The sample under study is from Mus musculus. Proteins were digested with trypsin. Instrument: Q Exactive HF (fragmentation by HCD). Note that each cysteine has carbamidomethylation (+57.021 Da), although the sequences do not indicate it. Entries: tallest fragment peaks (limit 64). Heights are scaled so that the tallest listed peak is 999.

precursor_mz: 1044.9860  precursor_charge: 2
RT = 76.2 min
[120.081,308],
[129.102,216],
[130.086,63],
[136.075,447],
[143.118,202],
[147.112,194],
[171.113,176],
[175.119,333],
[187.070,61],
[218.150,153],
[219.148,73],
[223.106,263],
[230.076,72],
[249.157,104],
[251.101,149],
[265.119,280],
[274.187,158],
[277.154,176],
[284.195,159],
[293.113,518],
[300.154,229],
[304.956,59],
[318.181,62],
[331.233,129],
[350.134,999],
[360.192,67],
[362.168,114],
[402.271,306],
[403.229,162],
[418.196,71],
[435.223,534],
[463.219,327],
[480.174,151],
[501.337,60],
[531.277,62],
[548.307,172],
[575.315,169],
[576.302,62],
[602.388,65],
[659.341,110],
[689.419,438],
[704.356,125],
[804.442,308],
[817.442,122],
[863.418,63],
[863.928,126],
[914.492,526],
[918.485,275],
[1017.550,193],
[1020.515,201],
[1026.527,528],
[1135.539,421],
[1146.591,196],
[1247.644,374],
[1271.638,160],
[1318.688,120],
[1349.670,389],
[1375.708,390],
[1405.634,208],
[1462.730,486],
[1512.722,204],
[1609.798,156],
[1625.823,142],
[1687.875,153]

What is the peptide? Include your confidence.
SYNDFSGATEVTLEAELSR
Reliability: 99%

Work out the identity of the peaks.
175.119 y1, 575.315 y5, 704.356 y6, 817.442 y7, 918.485 y8, 1017.550 y9, 1146.591 y10, 1247.644 y11, 1318.688 y12, 1375.708 y13, 1462.730 y14, 1609.798 y15, 251.101 b2, 480.174 b4, 223.106 a2, 350.134 int. DFS, 120.081 F immonium, 136.075 Y immonium

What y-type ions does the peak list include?
y1, y5, y6, y7, y8, y9, y10, y11, y12, y13, y14 and y15.

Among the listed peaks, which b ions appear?
b2 and b4.